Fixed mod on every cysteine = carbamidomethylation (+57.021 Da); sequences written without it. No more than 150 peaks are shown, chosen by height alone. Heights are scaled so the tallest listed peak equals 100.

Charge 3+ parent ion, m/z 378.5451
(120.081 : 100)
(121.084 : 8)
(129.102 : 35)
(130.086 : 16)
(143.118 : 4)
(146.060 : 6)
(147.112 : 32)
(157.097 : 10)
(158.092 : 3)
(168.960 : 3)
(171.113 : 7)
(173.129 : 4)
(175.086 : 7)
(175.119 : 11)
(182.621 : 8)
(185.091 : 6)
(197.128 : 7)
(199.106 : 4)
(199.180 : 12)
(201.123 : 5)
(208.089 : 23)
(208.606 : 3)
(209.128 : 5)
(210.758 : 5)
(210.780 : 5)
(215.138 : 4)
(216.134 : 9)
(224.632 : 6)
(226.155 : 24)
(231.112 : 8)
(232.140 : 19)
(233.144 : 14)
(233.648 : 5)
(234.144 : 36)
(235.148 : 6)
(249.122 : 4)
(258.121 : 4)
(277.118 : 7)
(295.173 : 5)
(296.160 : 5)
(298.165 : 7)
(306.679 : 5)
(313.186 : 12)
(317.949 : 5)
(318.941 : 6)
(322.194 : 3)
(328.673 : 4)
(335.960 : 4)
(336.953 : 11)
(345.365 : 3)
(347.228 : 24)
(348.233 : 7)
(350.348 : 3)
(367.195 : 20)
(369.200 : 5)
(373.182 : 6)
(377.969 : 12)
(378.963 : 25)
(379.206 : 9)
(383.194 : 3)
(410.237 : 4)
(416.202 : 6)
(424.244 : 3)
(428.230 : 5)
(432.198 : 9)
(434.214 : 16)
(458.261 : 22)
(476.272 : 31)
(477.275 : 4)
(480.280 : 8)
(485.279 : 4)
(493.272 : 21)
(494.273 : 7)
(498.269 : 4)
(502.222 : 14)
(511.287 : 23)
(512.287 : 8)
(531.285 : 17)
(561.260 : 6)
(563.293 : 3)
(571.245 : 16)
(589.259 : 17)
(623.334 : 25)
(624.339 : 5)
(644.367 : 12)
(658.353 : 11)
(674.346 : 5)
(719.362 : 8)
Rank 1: KPSPTFELSK
Est. probability: 0.99
Close rivals: none
Mods: none | Chemical formula: C52H84N12O16 | Calculated mass: 1132.6128 Da | Precursor mass error: +0.6 ppm | Share of listed intensity explained: 56% | Bond coverage: 8 of 9 | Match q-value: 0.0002 | Organism: Arabidopsis thaliana
Fragment ions: [(147.112, "y1"), (234.144, "y2"), (347.228, "y3"), (476.272, "y4"), (623.334, "y5"), (226.155, "b2"), (313.186, "b3"), (157.097, "b3++"), (410.237, "b4"), (511.287, "b5"), (658.353, "b6"), (129.102, "y1-H2O"), (130.086, "y1-NH3"), (216.134, "y2-H2O"), (458.261, "y4-H2O"), (209.128, "b2-NH3"), (295.173, "b3-H2O"), (296.160, "b3-NH3"), (493.272, "b5-H2O"), (171.113, "internal-PT-CO"), (173.129, "internal-LS-CO"), (185.091, "internal-PS"), (199.106, "internal-PT"), (201.123, "internal-LS"), (231.112, "internal-TF-H2O"), (249.122, "internal-TF"), (277.118, "internal-FE"), (383.194, "internal-PSPT"), (120.081, "Imm-F"), (121.084, "Imm-F iso1"), (235.148, "y2 iso1"), (348.233, "y3 iso1"), (477.275, "y4 iso1"), (494.273, "b5-H2O iso1"), (512.287, "b5 iso1"), (624.339, "y5 iso1")]

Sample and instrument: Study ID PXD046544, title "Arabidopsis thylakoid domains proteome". The sample was sourced from Arabidopsis thaliana. Sample details: strain: Col-0; genotype: wild type; material: thylakoid stroma lamellae fraction. Cleaved with trypsin. Acquired on Q Exactive with HCD.